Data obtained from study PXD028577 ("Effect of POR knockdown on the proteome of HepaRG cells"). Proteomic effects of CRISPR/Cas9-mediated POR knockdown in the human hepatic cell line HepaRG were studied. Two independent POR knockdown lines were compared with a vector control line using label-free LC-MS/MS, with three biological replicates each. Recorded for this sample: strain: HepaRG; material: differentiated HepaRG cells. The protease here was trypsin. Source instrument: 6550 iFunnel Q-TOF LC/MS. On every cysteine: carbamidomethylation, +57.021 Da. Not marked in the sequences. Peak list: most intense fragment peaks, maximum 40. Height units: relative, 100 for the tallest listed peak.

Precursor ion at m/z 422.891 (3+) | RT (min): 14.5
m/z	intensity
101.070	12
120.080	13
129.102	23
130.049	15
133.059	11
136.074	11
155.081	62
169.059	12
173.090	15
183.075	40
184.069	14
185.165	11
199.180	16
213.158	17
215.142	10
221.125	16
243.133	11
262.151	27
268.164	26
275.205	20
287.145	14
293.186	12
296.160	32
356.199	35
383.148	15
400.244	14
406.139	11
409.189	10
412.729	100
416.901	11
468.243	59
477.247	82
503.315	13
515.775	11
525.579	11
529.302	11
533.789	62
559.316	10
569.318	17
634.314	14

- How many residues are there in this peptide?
  Residue count: 11.

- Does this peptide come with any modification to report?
  None to report.

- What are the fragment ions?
  - 275.205: y(2) +KK
- 503.315: y(4) +ID
- 412.729: y(7)++ +GTY
- 477.247: y(8)++ +E
- 533.789: y(9)++ +I
- 569.318: y(10)++ +A
- 129.102: y(1)-H2O
- 468.243: y(8)-H2O++
- 183.075: b(2)-H2O
- 296.160: b(3)-H2O
- 173.090: a(2)
- 243.133: int IE
- 136.074: imm(Y)

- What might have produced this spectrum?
  EAIEGTYIDKK (prob. 99%)

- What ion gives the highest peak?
  The ion y(7)++ accounts for m/z 412.729: the last 7 residues (GTYIDKK), charge 2+.

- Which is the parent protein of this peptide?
  Small ribosomal subunit protein uS17 (RPS11, P62280), residues 49 to 59.